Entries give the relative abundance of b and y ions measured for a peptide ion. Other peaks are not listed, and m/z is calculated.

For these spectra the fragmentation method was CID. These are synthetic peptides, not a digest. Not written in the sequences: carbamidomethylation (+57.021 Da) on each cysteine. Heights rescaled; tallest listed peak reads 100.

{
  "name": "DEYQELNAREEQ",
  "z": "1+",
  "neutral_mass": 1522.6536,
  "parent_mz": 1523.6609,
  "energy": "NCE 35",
  "peakList": [[536.199,2,"b4"],[561.263,5,"y4"],[632.300,18,"y5"],[665.241,8,"b5"],[746.343,7,"y6"],[778.325,5,"b6"],[859.427,48,"y7"],[892.368,3,"b7"],[963.405,9,"b8"],[988.469,9,"y8"],[1116.528,5,"y9"],[1119.506,18,"b9"],[1248.549,18,"b10"],[1279.591,63,"y10"],[1377.592,39,"b11"],[1408.634,100,"y11"]]
}

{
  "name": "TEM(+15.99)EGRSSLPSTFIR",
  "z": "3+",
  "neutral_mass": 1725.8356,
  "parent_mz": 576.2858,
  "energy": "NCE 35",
  "peakList": [[175.119,1,"y1"],[218.139,1,"y3++"],[231.098,6,"b2"],[288.203,2,"y2"],[312.179,1,"y5++"],[360.653,61,"b6++"],[360.706,61,"y6++"],[378.133,1,"b3"],[404.169,1,"b7++"],[417.248,6,"y7++"],[435.271,4,"y3"],[447.685,9,"b8++"],[460.764,1,"y8++"],[504.227,64,"b9++"],[504.280,64,"y9++"],[507.176,1,"b4"],[536.319,7,"y4"],[552.753,6,"b10++"],[582.330,1,"y10++"],[596.269,2,"b11++"],[610.841,6,"y11++"],[623.351,11,"y5"],[646.793,1,"b12++"],[675.362,11,"y12++"],[720.298,100,"b6"],[720.327,100,"b13++"],[720.404,100,"y6"],[748.880,61,"y13++"],[776.869,1,"b14++"],[807.330,1,"b7"],[813.401,2,"y14++"],[833.488,3,"y7"],[894.362,5,"b8"],[920.520,1,"y8"],[1007.446,32,"b9"],[1007.552,32,"y9"],[1104.499,1,"b10"],[1191.531,1,"b11"],[1439.647,1,"b13"]]
}

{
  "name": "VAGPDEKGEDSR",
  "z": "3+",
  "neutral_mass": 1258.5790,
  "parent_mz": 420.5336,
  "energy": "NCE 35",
  "peakList": [[171.113,8,"b2"],[175.119,1,"y1"],[189.093,1,"y3++"],[228.134,1,"b3"],[253.614,1,"y4++"],[262.151,10,"y2"],[282.125,1,"y5++"],[325.187,1,"b4"],[346.172,1,"y6++"],[349.179,1,"b7++"],[377.178,1,"y3"],[410.693,10,"y7++"],[440.214,3,"b5"],[442.211,1,"b9++"],[468.207,1,"y8++"],[499.725,4,"b10++"],[506.221,1,"y4"],[516.733,5,"y9++"],[543.241,1,"b11++"],[545.244,100,"y10++"],[563.242,1,"y5"],[569.257,1,"b6"],[580.763,20,"y11++"],[691.337,1,"y6"],[697.352,1,"b7"],[754.373,1,"b8"],[820.380,1,"y7"],[883.416,1,"b9"],[935.406,1,"y8"]]
}